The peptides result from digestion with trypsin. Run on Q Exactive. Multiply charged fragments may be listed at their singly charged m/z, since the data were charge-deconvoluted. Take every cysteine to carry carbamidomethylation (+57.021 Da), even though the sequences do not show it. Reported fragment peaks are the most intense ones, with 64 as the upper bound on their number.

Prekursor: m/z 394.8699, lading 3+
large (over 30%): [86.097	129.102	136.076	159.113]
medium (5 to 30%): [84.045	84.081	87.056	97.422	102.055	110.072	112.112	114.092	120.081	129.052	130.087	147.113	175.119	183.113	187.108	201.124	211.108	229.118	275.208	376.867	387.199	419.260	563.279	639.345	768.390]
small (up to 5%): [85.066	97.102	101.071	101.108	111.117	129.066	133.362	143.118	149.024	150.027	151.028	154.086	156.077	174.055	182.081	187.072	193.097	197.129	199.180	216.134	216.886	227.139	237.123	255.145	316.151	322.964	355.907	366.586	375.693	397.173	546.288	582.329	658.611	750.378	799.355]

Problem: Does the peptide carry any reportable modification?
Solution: The answer is no.

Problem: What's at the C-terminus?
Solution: K, that is, lysine.

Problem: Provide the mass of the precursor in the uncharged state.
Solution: 1181.588 Da, calculated as (m/z − 1.00728) × 3.

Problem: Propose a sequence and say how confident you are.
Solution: SVEVEGYGSKK [0.99]

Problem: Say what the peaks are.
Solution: 84.045 [E-H2O immonium] | 84.081 [K-NH3 immonium] | 101.108 [K immonium] | 102.055 [E immonium] | 129.102 [y1-H2O] | 130.087 [y1-NH3] | 136.076 [Y immonium] | 147.113 [y1] | 159.113 [a2] | 187.108 [b2] | 275.208 [y2] | 316.151 [b3] | 375.693 [y7-H2O++] | 419.260 [y4] | 582.329 [y5] | 639.345 [y6] | 750.378 [y7-H2O] | 768.390 [y7]

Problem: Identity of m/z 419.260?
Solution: m/z 419.260 corresponds to y4, i.e. the last 4 residues (GSKK), charge 1+.

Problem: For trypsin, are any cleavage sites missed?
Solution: 1 missed: after K10.

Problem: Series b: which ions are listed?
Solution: b2 and b3.

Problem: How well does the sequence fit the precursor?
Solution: The theoretical m/z is 394.8715, which gives an error of -4.2 ppm.